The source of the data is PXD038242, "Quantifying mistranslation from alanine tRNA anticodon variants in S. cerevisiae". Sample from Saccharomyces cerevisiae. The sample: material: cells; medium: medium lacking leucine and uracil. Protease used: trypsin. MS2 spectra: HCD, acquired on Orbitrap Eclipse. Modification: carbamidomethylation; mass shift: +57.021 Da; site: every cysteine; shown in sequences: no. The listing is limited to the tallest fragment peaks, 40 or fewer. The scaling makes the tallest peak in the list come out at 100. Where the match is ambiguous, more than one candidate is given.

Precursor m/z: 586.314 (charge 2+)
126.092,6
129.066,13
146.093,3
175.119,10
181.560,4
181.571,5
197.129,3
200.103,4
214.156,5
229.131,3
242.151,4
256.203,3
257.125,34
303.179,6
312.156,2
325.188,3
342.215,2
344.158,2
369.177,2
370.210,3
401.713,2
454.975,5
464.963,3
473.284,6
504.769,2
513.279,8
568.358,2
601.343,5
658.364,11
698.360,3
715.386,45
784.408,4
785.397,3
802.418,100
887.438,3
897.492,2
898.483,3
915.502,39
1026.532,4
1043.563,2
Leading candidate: GAQLSGGQK(+42.01)QR 0.99
Modified residues: acetylation on K9; Elemental formula: C47H82N18O17; Intensity explained: 88%; Bond coverage: 9 of 10
Fragment assignments:
802.418  y7
715.386  y6
915.502  y8
257.125  b3
129.066  b2
658.364  y5
175.119  y1
513.279  y9-H2O²⁺
473.284  y3
126.092  imm K(ac)-NH3
303.179  y2
214.156  internal QL-CO
601.343  y4
784.408  y7-H2O
200.103  internal AQ
1026.532  y9-NH3
242.151  internal QL
370.210  b4
785.397  y7-NH3
229.131  a3
698.360  y6-NH3
898.483  y8-NH3
897.492  y8-H2O
342.215  a4
1043.563  y9
401.713  y7²⁺